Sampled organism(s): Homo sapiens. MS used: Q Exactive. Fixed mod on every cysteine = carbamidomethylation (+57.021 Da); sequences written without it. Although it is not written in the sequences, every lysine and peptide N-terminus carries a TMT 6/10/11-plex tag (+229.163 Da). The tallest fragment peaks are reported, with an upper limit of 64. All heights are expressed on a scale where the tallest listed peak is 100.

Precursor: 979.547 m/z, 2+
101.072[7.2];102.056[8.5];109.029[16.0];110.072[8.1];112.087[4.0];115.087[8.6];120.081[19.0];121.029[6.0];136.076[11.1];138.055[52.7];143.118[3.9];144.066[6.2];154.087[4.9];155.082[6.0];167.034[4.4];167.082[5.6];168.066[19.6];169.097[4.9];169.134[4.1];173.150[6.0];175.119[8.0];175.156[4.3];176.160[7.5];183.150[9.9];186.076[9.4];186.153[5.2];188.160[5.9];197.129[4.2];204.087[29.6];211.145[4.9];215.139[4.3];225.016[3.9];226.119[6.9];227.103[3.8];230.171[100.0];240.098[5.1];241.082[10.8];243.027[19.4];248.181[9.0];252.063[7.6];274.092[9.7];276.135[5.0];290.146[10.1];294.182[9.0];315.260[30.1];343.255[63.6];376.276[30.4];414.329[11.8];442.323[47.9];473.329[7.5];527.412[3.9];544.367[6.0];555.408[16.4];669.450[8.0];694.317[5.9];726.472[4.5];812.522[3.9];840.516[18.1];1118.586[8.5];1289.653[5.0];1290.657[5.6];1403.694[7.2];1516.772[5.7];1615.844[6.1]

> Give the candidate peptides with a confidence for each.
{"LVINGNPITIFQERD": "99%"}

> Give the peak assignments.
230.171,cleaved tag
343.255,b1
442.323,b2
315.260,a1
120.081,imm F
840.516,b6
555.408,b3
414.329,a2
290.146,y2
102.056,imm E
1118.586,y9
669.450,b4
101.072,imm Q
1403.694,y12
1615.844,y14
694.317,y5
1516.772,y13
1290.657,y11 iso1
1289.653,y11
726.472,b5
112.087,imm R-NH3
527.412,a3
812.522,a6

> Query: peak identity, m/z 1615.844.
At m/z 1615.844 the ion is y14, which denotes the last 14 residues (VINGNPITIFQERD), charge 1+.

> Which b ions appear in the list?
b1, b2, b3, b4, b5 and b6.

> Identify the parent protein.
Glyceraldehyde-3-phosphate dehydrogenase (GAPDH, P04406), residues 67 to 81.